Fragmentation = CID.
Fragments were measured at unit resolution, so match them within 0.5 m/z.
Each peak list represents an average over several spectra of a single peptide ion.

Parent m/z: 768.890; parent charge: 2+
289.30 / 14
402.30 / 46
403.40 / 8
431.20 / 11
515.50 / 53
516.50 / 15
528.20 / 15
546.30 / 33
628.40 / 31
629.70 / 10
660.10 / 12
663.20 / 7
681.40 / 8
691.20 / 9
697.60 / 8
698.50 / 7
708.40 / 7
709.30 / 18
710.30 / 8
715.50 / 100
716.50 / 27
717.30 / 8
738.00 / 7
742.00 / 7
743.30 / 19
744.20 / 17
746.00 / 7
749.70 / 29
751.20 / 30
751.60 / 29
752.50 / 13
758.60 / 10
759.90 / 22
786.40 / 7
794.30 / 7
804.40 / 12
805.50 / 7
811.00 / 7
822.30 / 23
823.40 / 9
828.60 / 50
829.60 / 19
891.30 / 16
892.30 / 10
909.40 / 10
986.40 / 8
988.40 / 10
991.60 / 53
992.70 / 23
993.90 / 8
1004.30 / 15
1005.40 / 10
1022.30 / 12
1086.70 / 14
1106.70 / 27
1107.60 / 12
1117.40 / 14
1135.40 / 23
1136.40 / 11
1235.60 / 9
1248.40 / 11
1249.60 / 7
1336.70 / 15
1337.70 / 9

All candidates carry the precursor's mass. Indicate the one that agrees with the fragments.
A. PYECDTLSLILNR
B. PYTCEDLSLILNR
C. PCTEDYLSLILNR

C.

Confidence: 98%
Peak identities:
289.30	y2
402.30	y3
515.50	y4
628.40	y5
715.50	y6
828.60	y7
991.60	y8
1106.70	y9
1235.60	y10
1336.70	y11
431.20	b4
546.30	b5
709.30	b6
822.30	b7
909.40	b8
1022.30	b9
1135.40	b10
697.60	y6-H2O
528.20	b5-H2O
691.20	b6-H2O
804.40	b7-H2O
891.30	b8-H2O
681.40	a6
794.30	a7
759.90	p-H2O^2
403.40	y3 iso1
516.50	y4 iso1
710.30	b6 iso1
716.50	y6 iso1
805.50	b7-H2O iso1
823.40	b7 iso1
829.60	y7 iso1
892.30	b8-H2O iso1
992.70	y8 iso1
1107.60	y9 iso1
1136.40	b10 iso1
1337.70	y11 iso1